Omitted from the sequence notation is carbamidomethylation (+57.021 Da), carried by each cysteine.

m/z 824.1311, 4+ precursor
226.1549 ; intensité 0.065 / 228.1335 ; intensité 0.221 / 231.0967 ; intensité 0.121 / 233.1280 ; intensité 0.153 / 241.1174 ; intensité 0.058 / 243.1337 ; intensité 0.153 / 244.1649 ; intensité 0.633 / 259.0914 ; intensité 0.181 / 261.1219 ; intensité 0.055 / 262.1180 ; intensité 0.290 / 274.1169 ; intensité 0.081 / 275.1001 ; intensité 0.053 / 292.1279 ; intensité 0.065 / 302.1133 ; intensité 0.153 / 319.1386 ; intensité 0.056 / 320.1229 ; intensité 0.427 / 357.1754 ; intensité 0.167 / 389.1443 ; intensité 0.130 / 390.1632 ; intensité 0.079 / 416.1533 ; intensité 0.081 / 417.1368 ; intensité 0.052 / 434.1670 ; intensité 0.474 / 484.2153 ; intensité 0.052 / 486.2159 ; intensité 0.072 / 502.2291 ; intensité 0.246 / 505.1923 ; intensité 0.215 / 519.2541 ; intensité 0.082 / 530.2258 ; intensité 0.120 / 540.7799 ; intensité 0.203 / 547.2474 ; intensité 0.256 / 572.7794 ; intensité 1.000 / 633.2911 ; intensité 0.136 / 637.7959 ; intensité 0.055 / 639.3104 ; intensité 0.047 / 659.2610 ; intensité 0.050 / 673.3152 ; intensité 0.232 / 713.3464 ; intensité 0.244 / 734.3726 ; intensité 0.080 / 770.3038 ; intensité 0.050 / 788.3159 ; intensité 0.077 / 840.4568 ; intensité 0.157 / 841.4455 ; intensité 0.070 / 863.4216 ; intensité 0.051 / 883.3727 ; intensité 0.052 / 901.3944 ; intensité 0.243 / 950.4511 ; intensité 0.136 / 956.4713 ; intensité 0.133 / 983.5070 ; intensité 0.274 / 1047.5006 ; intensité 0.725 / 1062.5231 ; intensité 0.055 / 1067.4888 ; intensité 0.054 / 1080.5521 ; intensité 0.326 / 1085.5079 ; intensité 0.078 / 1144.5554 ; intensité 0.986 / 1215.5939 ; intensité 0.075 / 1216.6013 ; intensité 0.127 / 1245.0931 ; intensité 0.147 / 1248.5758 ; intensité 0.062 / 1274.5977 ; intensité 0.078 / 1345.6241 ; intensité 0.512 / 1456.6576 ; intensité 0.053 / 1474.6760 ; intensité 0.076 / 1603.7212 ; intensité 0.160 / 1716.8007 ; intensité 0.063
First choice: DGFNIEEPYEDKPDKTAEAPPSEEM[Oxidation]TLPK
Probability correct: 90%
Modifications: oxidation on M25
Formula: C143H217N33O54S
Calculated mass: 3292.4969 Da
Backbone bonds with an ion: 11 of 28
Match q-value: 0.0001
Taxon: Macaca mulatta
Measured neutral mass: 3292.495 Da
Order not fixed by the main ion series: D1-F3, P8-E18, E24-L27, P28-K29
Ion assignments: 244.16 -> y2 +PK; 734.37 -> y6; 863.42 -> y7 +E; 950.45 -> y8 +S; 1047.50 -> y9 +P; 1144.56 -> y10 +P; 572.78 -> y10 2+; 1215.59 -> y11 +A; 1245.09 -> y22 2+; 320.12 -> b3 +DGF; 434.17 -> b4 +N; 547.25 -> b5 +I; 226.15 -> y2-H2O; 983.51 -> y9-CH4SO; 1080.55 -> y10-CH4SO; 540.78 -> y10-CH4SO 2+; 302.11 -> b3-H2O; 416.15 -> b4-H2O; 417.14 -> b4-NH3; 530.23 -> b5-NH3; 659.26 -> b6-NH3; 788.32 -> b7-NH3; 292.13 -> a3; 519.25 -> a5; 228.13 -> internal-NI; 231.10 -> internal-EE-CO; 233.13 -> internal-PY-CO; 243.13 -> internal-IE; 259.09 -> internal-EE; 261.12 -> internal-PY; 262.12 -> internal-FN; 319.14 -> internal-GFN; 357.18 -> internal-NIE; 390.16 -> internal-EPY; 486.22 -> internal-NIEE; 505.19 -> internal-PYED; 633.29 -> internal-PYEDK

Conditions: The study covers Macaca mulatta and Rattus norvegicus. Sample conditions: material: dorsolateral prefrontal cortex; time: 7 years of age; age group: young; extract: heat-stable fraction, total lysate (unenriched). Enzyme: trypsin. The measurements were made on Q Exactive.